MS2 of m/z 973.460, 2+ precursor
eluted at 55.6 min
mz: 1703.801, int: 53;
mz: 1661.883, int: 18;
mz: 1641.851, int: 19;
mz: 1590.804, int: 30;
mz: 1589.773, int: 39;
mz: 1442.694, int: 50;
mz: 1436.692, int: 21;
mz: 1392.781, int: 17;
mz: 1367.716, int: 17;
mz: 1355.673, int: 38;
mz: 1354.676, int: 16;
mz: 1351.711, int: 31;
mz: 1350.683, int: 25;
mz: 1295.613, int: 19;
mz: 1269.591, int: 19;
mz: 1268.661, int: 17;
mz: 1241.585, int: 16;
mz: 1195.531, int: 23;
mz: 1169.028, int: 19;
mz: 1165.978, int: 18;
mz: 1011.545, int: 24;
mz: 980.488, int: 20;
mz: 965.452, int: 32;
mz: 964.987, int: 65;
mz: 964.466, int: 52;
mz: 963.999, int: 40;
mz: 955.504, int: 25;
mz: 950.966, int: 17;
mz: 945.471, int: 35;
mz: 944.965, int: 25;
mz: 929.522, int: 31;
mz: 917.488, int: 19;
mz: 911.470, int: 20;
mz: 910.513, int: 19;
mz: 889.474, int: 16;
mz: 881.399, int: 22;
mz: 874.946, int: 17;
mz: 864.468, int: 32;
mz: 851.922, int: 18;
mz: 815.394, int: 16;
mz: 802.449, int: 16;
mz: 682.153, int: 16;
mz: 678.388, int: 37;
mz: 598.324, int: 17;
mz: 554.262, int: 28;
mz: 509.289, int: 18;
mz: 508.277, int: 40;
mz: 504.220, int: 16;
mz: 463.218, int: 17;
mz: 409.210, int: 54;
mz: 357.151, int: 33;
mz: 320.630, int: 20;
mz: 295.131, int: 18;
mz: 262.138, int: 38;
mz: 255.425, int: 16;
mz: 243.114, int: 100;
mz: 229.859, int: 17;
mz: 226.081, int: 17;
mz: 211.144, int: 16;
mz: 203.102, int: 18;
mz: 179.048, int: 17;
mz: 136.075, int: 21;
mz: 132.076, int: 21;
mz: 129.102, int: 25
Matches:
#1 NQNFSSQEFWGLVFKD - 99%
Modifications: none; Molecular formula: C90H124N22O27; Monoisotopic mass: 1944.9006 Da; Bonds covered: 10 of 15; Observed mass: 1944.905 Da
Ions assigned: 226.081 b_2-NH3, 243.114 b_2, 262.138 y_2, 357.151 b_3, 409.210 y_3, 504.220 b_4, 508.277 y_4, 678.388 y_6, 864.468 y_7, 964.466 precursor-H2O^2, 1011.545 y_8, 1355.673 y_11, 1442.694 y_12, 1589.773 y_13, 1703.801 y_14

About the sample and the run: Sample conditions: run type: standard. Frag. method: HCD. Material: synthetic peptides.